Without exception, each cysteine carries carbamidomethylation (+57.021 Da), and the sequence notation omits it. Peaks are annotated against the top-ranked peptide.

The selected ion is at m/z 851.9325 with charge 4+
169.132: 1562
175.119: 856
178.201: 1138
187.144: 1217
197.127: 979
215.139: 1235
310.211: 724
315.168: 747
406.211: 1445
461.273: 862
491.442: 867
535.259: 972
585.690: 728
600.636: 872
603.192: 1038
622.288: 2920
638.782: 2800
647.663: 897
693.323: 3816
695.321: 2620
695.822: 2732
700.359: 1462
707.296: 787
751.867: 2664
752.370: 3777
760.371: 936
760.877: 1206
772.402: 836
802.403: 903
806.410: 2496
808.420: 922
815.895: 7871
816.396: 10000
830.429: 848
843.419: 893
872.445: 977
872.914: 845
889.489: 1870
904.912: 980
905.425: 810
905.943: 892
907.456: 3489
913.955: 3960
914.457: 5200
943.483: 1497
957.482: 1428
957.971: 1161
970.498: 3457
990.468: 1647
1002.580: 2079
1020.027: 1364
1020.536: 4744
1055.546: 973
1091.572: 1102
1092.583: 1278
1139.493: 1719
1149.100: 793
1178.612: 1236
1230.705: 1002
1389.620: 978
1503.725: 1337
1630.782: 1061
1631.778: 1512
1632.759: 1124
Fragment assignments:
- b(14)^2+i, 816.396
- b(14)^2, 815.895
- b(16)^2+i, 914.457
- y(9), 1020.536
- b(16)^2, 913.955
- y(6), 693.323
- b(13)^2+i, 752.370
- y(8), 907.456
- b(17)^2, 970.498
- y(5), 622.288
- b(11)^2, 638.782
- b(12)^2+i, 695.822
- b(13)^2, 751.867
- b(12)^2, 695.321
- y(7), 806.410
- b(10), 1139.493
- int(PV-28), 169.132
- b(14)+i, 1631.778
- y(18)-17^2, 943.483
- y(3), 406.211
- b(18)^2, 1020.027
- y(10)+i, 1092.583
- y(11), 1178.612
- int(IT), 215.139
- int(IT-28), 187.144
- y(10), 1091.572
- b(14), 1630.782
- int(PV), 197.127
- b(12), 1389.620
- y(4), 535.259
- int(PVL), 310.211
Sequence: RSGTTNTYEEHILQPVLVSTSAITLASECVK
Est. probability: 90%
PTMs: only the fixed ones
Formula: C146H242N40O51S
Mass error: -8.3 ppm
Intensity explained: 70%
From protein: T-complex protein 1 subunit delta (CCT4, P39078)
Protein positions: 486-516
Residues whose order the peaks leave open: R1-E10, P15-V16, S19-T20, C29-K31

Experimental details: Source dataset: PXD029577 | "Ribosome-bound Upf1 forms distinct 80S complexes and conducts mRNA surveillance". Organism: Saccharomyces cerevisiae. Recorded for this sample: method: Orbitrap Fusion Lumos, C-terminal FLAG tag dataset. The digest was prepared with trypsin.